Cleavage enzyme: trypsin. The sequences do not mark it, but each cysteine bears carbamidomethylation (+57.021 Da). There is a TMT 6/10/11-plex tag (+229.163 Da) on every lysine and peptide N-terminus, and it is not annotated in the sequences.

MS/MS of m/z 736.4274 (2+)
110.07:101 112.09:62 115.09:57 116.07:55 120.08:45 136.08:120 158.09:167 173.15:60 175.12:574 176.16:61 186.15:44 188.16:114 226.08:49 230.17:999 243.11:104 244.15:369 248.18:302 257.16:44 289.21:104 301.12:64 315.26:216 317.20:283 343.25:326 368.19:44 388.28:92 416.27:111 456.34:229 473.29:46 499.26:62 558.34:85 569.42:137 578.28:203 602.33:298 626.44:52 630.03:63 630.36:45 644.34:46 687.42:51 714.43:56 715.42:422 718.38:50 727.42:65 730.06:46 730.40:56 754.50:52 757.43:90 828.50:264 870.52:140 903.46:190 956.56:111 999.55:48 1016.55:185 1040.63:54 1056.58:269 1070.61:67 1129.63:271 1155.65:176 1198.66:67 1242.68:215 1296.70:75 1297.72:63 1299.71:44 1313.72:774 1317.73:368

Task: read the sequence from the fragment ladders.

Precursor (2+) at m/z 736.4274: neutral mass 1470.840 Da.

Starting from water plus a proton (19.018), the y series reads from the C-terminus:
y1 175.12: +156.10 = R
y(n) 644.34: +469.22 = an unassigned stretch
y(n) 757.43: +113.09 = L/I
y(n) 870.52: +113.09 = L/I
y(n) 999.55: +129.03 = E
y(n) 1056.58: +57.03 = G
y(n) 1155.65: +99.07 = V
How far from the last y ion to MH+? 316.20 = S with the terminal +229.16

b fragments, read from the N-terminus, starting with one proton (1.007):
b1 317.20: +316.19 = S with the terminal +229.16
b2 416.27: +99.07 = V
b3 473.29: +57.02 = G
b4 602.33: +129.04 = E
b5 715.42: +113.09 = L/I
b6 828.50: +113.08 = L/I
b7 956.56: +128.06 = Q
b8 1070.61: +114.05 = N
b9 1198.66: +128.05 = Q
From the last b ion to the whole peptide (MH+ - H2O): 255.18 = a mass that would fit R + V

The complement of y 175.12 lies 99.07 from b 1198.66: V

Answer: the peptide is SVGELLQNQVR, with calculated mass 1470.836 Da. The ladders do not distinguish L from I.

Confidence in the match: 99%
Peak identities: whole tag (230.17), y1 (175.12), b5 (715.42), b4 (602.33), b1 (317.20), y9 (1056.58), b6 (828.50), y10 (1155.65), y1-NH3 (158.09), y7 (870.52), b7 (956.56), b2 (416.27), a1 (289.21), a2 (388.28), y6 (757.43), b9 (1198.66), b8 (1070.61), precursor-H2O^2 (727.42), imm. R-NH3 (112.09), y4-NH3 (499.26), a5 (687.42), y8 (999.55), y5 (644.34), b3 (473.29), y2-NH3 (257.16)
Probably mixed in: IILGQGQTLSGR (2+, m/z 736.44): b2 (456.34), b3 (569.42), b4 (626.44), y7 (718.38), b5 (754.50), y9 (903.46), y10 (1016.55), b8 (1040.63), y11 (1129.63)